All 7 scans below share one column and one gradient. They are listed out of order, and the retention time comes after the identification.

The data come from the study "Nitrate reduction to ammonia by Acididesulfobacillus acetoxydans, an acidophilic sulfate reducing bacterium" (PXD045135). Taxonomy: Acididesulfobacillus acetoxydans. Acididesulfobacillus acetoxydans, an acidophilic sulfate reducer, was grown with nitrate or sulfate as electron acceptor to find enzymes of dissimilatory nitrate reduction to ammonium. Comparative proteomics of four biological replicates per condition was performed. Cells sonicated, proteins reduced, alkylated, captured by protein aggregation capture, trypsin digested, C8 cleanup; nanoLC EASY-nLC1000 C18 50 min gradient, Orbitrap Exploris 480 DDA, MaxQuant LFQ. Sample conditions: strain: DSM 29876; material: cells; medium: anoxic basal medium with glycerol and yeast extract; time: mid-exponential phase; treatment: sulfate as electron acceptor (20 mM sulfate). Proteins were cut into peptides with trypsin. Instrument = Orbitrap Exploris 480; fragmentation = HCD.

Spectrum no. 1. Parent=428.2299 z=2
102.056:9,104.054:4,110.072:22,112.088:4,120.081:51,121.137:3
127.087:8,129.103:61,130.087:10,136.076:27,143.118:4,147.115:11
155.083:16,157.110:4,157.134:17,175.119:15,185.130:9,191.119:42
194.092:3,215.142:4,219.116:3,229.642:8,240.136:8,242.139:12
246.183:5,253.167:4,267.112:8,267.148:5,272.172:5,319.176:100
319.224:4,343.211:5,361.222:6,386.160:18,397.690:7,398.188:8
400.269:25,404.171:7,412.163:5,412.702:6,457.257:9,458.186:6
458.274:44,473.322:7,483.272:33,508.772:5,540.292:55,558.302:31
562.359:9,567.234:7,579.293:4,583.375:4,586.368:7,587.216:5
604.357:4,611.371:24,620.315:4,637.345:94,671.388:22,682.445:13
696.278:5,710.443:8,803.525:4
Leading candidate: AFPGPNPR
Reliability: 0.99
Identified fragments:
175.119,y1
272.172,y2
483.272,y4
242.139,y4^2+
540.292,y5
637.345,y6
319.176,y6^2+
219.116,b2
157.110,y1-H2O
620.315,y6-NH3
191.119,a2
127.087,int. PG-CO
155.083,int. PG
112.088,Imm-R-NH3
120.081,Imm-F
Likely co-fragmented peptide: HEHYEKPSVR, 3+, precursor 427.89. Ions: b2 267.112, y3 361.222, b3 404.171, y4 458.274, b4 567.234, y5 586.368, b5 696.278
Elution time: 11.2 minutes

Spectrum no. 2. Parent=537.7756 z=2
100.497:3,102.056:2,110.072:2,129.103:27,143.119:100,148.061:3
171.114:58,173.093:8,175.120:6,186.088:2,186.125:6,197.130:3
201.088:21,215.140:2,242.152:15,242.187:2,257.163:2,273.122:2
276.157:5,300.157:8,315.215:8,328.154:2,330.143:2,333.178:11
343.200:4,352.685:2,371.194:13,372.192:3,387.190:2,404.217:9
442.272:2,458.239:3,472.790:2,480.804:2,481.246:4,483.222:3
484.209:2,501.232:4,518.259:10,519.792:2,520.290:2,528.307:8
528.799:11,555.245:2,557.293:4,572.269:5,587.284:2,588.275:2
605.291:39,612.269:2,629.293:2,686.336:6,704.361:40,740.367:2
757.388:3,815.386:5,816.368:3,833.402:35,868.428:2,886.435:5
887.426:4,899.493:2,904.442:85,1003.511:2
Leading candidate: AVAEVSNAGKE
Reliability: 0.99
Identified fragments:
148.061,y1
276.157,y2
333.178,y3
404.217,y4
518.259,y5
605.291,y6
704.361,y7
352.685,y7^2+
833.402,y8
904.442,y9
1003.511,y10
171.114,b2
242.152,b3
371.194,b4
557.293,b6
387.190,y4-NH3
501.232,y5-NH3
587.284,y6-H2O
815.386,y8-H2O
886.435,y9-H2O
143.119,a2
343.200,a4
173.093,int. AE-CO
186.088,int. NA
186.125,int. GK
201.088,int. AE
257.163,int. AGK
273.122,int. SNA
300.157,int. VAE
330.143,int. SNAG
372.192,int. VSNA
102.056,Imm-E
Elution time: 6.3 minutes

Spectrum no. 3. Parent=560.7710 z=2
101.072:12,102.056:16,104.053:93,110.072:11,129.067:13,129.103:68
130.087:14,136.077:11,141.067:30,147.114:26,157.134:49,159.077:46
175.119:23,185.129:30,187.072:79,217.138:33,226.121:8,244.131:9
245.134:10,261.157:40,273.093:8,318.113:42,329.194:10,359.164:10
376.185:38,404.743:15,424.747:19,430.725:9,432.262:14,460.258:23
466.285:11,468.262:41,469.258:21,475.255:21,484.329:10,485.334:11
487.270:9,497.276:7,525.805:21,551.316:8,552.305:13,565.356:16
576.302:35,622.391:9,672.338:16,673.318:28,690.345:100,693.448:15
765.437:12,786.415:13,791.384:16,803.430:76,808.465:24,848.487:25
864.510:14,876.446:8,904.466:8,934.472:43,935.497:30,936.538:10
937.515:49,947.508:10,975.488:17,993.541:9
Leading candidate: GEMLNTVDNK
Reliability: 0.99
Identified fragments:
147.114,y1
261.157,y2
376.185,y3
475.255,y4
576.302,y5
690.345,y6
803.430,y7
934.472,y8
187.072,b2
318.113,b3
129.103,y1-H2O
130.087,y1-NH3
244.131,y2-NH3
672.338,y6-H2O
673.318,y6-NH3
159.077,a2
217.138,int. ML-CO
245.134,int. ML
102.056,Imm-E
104.053,Imm-M
Elution time: 11.4 minutes

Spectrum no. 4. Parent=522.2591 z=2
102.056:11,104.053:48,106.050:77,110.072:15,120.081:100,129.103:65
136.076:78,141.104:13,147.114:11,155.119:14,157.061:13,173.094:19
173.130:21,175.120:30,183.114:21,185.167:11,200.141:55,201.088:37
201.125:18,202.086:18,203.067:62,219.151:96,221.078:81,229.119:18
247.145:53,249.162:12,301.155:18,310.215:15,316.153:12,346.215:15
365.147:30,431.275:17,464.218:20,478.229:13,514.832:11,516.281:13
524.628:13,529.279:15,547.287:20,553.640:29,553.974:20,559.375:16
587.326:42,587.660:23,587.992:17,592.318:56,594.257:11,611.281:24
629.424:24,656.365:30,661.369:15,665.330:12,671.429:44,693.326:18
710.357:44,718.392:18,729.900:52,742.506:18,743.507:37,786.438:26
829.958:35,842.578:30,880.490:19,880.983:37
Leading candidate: FVVSNYLDS
Reliability: 0.99
Identified fragments:
106.050,y1
221.078,y2
247.145,b2
346.215,b3
547.287,b5
710.357,b6
203.067,y2-H2O
316.153,y3-H2O
529.279,b5-H2O
693.326,b6-NH3
219.151,a2
365.147,int. SNY
464.218,int. VSNY
478.229,int. SNYL
120.081,Imm-F
136.076,Imm-Y
Elution time: 30.6 minutes

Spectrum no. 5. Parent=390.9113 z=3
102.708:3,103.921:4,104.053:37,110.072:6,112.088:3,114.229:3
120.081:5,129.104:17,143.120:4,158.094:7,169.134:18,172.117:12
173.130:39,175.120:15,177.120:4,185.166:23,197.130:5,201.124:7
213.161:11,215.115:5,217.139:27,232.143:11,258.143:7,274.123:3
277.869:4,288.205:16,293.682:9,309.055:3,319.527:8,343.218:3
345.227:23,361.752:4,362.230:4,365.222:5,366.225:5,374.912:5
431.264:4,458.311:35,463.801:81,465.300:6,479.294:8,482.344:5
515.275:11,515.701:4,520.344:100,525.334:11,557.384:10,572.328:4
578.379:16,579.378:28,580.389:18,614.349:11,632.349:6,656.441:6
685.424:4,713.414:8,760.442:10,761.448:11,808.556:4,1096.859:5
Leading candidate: MLNRVVLIGR
Reliability: 0.99
Identified fragments:
175.120,y1
232.143,y2
345.227,y3
458.311,y4
557.384,y5
463.801,y8^2+
520.344,y9^2+
515.275,b4
258.143,b4^2+
614.349,b5
713.414,b6
158.094,y1-NH3
215.115,y2-NH3
217.139,a2
685.424,a6
185.166,int. VL-CO
213.161,int. VL
104.053,Imm-M
112.088,Imm-R-NH3
Elution time: 20.3 minutes

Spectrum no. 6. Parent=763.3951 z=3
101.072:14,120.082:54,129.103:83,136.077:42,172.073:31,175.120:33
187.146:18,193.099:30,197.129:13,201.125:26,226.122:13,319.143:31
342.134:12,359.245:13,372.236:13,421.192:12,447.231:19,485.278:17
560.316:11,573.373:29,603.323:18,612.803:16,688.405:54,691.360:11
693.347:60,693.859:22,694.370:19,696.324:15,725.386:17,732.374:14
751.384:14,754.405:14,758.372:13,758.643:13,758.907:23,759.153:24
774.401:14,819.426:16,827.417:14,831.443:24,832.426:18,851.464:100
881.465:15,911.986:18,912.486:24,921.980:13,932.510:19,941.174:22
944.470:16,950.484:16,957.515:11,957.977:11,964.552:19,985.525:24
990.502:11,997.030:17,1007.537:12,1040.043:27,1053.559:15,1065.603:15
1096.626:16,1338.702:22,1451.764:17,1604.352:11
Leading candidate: GNFFGADKISGETLYDTILAR
Reliability: 0.99
Identified fragments:
175.120,y1
359.245,y3
573.373,y5
688.405,y6
851.464,y7
964.552,y8
1065.603,y9
1338.702,y12
911.986,y17^2+
985.525,y18^2+
172.073,b2
319.143,b3
950.484,b9
120.082,Imm-F
136.077,Imm-Y
912.486,y17^2+ M+1
Elution time: 38.8 minutes

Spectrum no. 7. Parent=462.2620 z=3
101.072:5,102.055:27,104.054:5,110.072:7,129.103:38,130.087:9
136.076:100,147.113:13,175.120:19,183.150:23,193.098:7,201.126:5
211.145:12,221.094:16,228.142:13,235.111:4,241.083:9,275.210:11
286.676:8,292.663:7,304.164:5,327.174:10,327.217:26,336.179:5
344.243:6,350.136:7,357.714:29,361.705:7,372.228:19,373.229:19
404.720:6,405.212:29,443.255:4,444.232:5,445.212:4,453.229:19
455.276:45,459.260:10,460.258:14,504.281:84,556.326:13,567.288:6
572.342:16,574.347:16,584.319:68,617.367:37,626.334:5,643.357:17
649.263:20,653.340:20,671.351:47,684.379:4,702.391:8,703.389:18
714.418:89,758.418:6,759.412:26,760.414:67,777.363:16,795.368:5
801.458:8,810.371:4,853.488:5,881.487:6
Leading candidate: RAVQESPIVTER
Reliability: 0.99
Identified fragments:
175.120,y1
304.164,y2
405.212,y3
504.281,y4
617.367,y5
714.418,y6
357.714,y6^2+
801.458,y7
327.217,b3
455.276,b4
228.142,b4^2+
584.319,b5
292.663,b5^2+
671.351,b6
336.179,b6^2+
881.487,b8
567.288,b5-NH3
653.340,b6-H2O
327.174,b6-H2O^2+
556.326,a5
643.357,a6
183.150,int. PI-CO
201.126,int. VT
211.145,int. PI
443.255,int. IVTE
101.072,Imm-Q
102.055,Imm-E
Likely co-fragmented peptide: YGELSPGAK, 2+, precursor 461.24. Ions: y1 147.113, b2 221.094, b3 350.136, y4 372.228, y5 459.260, y6 572.342
Elution time: 9.6 minutes